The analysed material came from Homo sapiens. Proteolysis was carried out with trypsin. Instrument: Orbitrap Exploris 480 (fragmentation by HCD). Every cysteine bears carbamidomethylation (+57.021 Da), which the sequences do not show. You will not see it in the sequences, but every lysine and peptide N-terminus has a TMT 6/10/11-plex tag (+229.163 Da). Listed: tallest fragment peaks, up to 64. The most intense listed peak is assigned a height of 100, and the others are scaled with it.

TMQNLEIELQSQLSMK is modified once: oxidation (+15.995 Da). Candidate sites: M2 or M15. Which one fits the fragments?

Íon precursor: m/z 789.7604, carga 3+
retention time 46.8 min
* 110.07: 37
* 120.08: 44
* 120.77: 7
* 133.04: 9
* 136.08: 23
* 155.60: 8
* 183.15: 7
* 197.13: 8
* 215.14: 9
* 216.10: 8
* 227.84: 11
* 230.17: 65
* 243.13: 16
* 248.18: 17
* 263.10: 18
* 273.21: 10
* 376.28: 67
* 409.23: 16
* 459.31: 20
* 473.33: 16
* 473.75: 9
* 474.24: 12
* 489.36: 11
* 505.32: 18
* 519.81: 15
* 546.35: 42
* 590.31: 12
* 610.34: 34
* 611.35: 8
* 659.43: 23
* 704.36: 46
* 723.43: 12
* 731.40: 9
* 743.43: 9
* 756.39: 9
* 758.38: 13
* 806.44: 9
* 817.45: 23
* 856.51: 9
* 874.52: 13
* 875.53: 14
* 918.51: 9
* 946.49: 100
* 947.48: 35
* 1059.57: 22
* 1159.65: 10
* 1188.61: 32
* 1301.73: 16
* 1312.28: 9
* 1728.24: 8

The peptide is TMQNLEIELQSQLSM[Oxidation]K, with the modification on M15. y3 at 610.34, b4 at 704.36 and b6 at 946.49 can be explained by M15 but not by M2.

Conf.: 99%
Annotated peaks: 230.17 -> intact tag; 376.28 -> y1; 459.31 -> y2-CH4SO; 546.35 -> y3-CH4SO; 590.31 -> b3; 610.34 -> y3; 659.43 -> y4-CH4SO; 704.36 -> b4; 723.43 -> y4; 817.45 -> b5; 874.52 -> y6-CH4SO; 875.53 -> y6-CH4SO isotope; 946.49 -> b6; 1059.57 -> b7; 1188.61 -> b8